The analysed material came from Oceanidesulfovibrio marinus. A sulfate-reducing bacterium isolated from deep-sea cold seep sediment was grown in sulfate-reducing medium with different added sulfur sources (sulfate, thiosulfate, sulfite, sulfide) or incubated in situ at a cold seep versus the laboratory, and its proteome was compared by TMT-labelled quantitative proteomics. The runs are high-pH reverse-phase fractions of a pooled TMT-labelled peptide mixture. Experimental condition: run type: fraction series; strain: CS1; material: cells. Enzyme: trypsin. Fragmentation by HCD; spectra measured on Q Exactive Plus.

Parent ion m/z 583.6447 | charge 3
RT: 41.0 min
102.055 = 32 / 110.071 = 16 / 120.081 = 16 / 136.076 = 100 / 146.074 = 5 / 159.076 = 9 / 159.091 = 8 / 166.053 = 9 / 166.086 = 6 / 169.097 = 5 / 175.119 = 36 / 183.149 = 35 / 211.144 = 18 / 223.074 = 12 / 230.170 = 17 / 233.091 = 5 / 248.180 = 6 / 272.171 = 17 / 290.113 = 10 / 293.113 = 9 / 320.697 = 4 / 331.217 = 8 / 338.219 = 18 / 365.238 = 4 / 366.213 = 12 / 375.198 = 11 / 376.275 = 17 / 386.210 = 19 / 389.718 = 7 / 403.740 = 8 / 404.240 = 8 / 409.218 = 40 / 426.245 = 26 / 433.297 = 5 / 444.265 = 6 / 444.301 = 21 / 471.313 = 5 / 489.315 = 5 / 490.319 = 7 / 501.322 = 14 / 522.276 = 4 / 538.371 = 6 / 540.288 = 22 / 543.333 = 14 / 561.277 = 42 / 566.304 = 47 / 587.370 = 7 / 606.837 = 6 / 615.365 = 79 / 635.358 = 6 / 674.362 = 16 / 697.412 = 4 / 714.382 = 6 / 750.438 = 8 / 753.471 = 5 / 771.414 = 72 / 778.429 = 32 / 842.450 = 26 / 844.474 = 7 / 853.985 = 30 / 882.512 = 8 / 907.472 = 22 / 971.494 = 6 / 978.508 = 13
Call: [TMT6plex]-TIGNYEAPIWAER - 99%
Formula: C77[13C]4H122N19[15N]O23
Cleavages seen: 11 of 12
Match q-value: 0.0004
Specificity: one end was not made by the enzyme
Residues whose order the peaks leave open: A11-E12
Peak assignments:
102.055 = 32 = imm E / 110.071 = 16 = unknown / 120.081 = 16 = unknown / 136.076 = 100 = imm Y / 146.074 = 5 = unknown / 159.076 = 9 = unknown / 159.091 = 8 = imm W / 166.053 = 9 = unknown / 166.086 = 6 = unknown / 169.097 = 5 = internal AP / 175.119 = 36 = y1 / 183.149 = 35 = internal PI-28 / 211.144 = 18 = internal PI / 223.074 = 12 = unknown / 230.170 = 17 = cleaved tag / 233.091 = 5 = unknown / 248.180 = 6 = unknown / 272.171 = 17 = unknown / 290.113 = 10 = unknown / 293.113 = 9 = internal YE / 320.697 = 4 = unknown / 331.217 = 8 = b1 / 338.219 = 18 = unknown / 365.238 = 4 = unknown / 366.213 = 12 = unknown / 375.198 = 11 = y3 / 376.275 = 17 = unknown / 386.210 = 19 = y6^2+ / 389.718 = 7 = unknown / 403.740 = 8 = unknown / 404.240 = 8 = unknown / 409.218 = 40 = unknown / 426.245 = 26 = unknown / 433.297 = 5 = unknown / 444.265 = 6 = unknown / 444.301 = 21 = b2 / 471.313 = 5 = unknown / 489.315 = 5 = unknown / 490.319 = 7 = unknown / 501.322 = 14 = b3 / 522.276 = 4 = unknown / 538.371 = 6 = unknown / 540.288 = 22 = unknown / 543.333 = 14 = unknown / 561.277 = 42 = y4 / 566.304 = 47 = unknown / 587.370 = 7 = a4 / 606.837 = 6 = unknown / 615.365 = 79 = b4 / 635.358 = 6 = unknown / 674.362 = 16 = y5 / 697.412 = 4 = unknown / 714.382 = 6 = unknown / 750.438 = 8 = a5 / 753.471 = 5 = unknown / 771.414 = 72 = y6 / 778.429 = 32 = b5 / 842.450 = 26 = y7 / 844.474 = 7 = unknown / 853.985 = 30 = unknown / 882.512 = 8 = unknown / 907.472 = 22 = b6 / 971.494 = 6 = y8 / 978.508 = 13 = b7